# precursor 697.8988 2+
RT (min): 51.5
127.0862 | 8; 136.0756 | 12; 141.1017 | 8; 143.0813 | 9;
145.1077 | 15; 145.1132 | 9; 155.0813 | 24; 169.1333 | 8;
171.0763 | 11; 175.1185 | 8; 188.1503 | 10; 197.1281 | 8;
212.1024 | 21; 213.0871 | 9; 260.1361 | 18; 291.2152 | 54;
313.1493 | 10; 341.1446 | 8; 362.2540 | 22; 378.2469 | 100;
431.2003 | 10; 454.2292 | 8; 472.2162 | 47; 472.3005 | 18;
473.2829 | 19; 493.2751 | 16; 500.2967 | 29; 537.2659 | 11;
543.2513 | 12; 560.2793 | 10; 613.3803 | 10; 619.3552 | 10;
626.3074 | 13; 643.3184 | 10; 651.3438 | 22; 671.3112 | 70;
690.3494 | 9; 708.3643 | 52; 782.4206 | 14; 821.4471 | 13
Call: [+144.1021]-INQLYEQAK[+144.1021], probability 0.99
Mods: an iTRAQ 4-plex tag on the N-terminus and an iTRAQ 4-plex tag on K9 | Molecular formula: C57[13C]6H103N15[15N]2O18 | Monoisotopic mass: 1393.7809 Da | Intensity explained: 24% | Protein's organism: Homo sapiens | Neutral mass: 1393.783 Da
Matched peaks:
127.0862 | 8 = none; 136.0756 | 12 = imm Y; 141.1017 | 8 = none; 143.0813 | 9 = none;
145.1077 | 15 = none; 145.1132 | 9 = none; 155.0813 | 24 = none; 169.1333 | 8 = none;
171.0763 | 11 = none; 175.1185 | 8 = none; 188.1503 | 10 = none; 197.1281 | 8 = none;
212.1024 | 21 = none; 213.0871 | 9 = none; 260.1361 | 18 = none; 291.2152 | 54 = y_1;
313.1493 | 10 = none; 341.1446 | 8 = none; 362.2540 | 22 = y_2; 378.2469 | 100 = none;
431.2003 | 10 = none; 454.2292 | 8 = none; 472.2162 | 47 = none; 472.3005 | 18 = a_3;
473.2829 | 19 = y_3-NH3; 493.2751 | 16 = none; 500.2967 | 29 = b_3; 537.2659 | 11 = none;
543.2513 | 12 = none; 560.2793 | 10 = none; 613.3803 | 10 = b_4; 619.3552 | 10 = y_4;
626.3074 | 13 = none; 643.3184 | 10 = none; 651.3438 | 22 = none; 671.3112 | 70 = none;
690.3494 | 9 = none; 708.3643 | 52 = none; 782.4206 | 14 = y_5; 821.4471 | 13 = none

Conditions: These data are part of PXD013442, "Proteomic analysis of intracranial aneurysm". The sample originates from Homo sapiens. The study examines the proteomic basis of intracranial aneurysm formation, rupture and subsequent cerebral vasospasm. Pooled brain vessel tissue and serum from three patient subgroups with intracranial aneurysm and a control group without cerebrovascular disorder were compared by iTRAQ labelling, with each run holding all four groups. The digest was prepared with trypsin. Instrument: LTQ Orbitrap, HCD.